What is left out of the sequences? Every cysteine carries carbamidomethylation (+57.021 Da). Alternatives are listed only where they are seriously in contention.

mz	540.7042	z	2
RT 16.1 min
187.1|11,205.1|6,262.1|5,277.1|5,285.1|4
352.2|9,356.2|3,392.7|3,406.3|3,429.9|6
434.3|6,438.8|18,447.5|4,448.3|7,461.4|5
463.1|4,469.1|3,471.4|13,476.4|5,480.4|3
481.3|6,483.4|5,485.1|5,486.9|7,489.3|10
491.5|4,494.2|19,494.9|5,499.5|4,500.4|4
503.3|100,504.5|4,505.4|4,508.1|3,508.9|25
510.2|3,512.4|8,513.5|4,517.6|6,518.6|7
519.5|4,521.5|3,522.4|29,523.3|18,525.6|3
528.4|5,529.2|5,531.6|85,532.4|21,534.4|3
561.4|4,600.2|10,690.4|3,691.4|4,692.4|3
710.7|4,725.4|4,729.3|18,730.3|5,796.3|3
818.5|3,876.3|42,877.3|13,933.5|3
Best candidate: FHADEEM(ox)EG [confident, 99%]
Modifications: oxidation on M7 | Bonds covered: 8 of 8 | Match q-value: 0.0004 | Observed mass: 1079.394 Da | Cleavage: one end was not made by the enzyme | Stretches of unproven order: none
Annotation: y2 = 205.1, y3 = 352.2, y4 = 481.3, y6 = 725.4, y7 = 796.3, y8 = 933.5, b2 = 285.1, b3 = 356.2, b4 = 471.4, b5 = 600.2, b6 = 729.3, b7 = 876.3, b7++ = 438.8, b8++ = 503.3, y2-H2O = 187.1, precursor-H2O++ = 531.6, b6 M+1 = 730.3, b7 M+1 = 877.3

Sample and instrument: Sample details: run type: standard; material: synthetic tryptic peptide pool. The instrument in this experiment was Orbitrap Fusion ETD; ions were fragmented by CID. MS2 resolution: low (0.5 m/z tolerance). No biological sample was used; the peptides were synthesised.